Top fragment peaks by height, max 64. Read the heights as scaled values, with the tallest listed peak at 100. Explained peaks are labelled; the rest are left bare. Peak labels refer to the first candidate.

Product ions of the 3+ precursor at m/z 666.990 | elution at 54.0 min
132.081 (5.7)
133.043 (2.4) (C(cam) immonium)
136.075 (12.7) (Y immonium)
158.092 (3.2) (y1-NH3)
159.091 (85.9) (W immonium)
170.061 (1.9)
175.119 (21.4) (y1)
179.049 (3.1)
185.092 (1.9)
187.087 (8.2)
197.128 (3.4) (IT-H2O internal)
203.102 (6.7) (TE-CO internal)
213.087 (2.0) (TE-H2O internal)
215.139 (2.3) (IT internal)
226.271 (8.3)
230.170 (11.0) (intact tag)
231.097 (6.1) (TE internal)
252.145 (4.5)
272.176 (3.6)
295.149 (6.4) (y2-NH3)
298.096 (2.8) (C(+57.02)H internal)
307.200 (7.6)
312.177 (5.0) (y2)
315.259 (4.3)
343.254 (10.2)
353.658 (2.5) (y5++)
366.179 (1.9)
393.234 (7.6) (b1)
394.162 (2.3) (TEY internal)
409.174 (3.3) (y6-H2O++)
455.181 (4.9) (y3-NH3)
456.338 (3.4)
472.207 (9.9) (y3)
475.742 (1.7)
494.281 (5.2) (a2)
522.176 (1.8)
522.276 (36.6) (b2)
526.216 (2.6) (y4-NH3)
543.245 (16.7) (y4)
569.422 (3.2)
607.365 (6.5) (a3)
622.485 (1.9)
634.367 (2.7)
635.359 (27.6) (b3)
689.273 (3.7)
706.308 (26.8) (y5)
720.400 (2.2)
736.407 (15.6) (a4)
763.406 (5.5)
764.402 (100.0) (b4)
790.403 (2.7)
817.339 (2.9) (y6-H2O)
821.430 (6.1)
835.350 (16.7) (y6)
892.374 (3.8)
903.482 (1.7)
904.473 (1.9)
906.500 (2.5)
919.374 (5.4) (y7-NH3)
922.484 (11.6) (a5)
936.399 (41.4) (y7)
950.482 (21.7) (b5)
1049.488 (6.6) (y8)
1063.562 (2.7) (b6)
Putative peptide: (+229.16)-YEIEWITEYAC(+57.02)HR [99%]
Modified residues: a TMT 6/10/11-plex tag on the N-terminus and carbamidomethylation on C11 | Chemical formula: C88[13C]4H132N21[15N]O26S | Theoretical neutral mass: 1997.9508 Da | Cleavages seen: 12 of 12 | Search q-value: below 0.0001 | From protein: Cation-independent mannose-6-phosphate receptor (IGF2R, P11717) | Protein's organism: Homo sapiens | Observed mass: 1997.948 Da | Order taken from the database: none

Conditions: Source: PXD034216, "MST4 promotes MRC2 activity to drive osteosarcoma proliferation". The sample was prepared from Homo sapiens. Sample details: strain: SaOS-2; material: osteosarcoma cells; tmt mix: MST4 overexpression and empty vector control, three replicates each. Peptides were generated by digestion with trypsin. Instrument used: Orbitrap Fusion. Fragmentation used: HCD.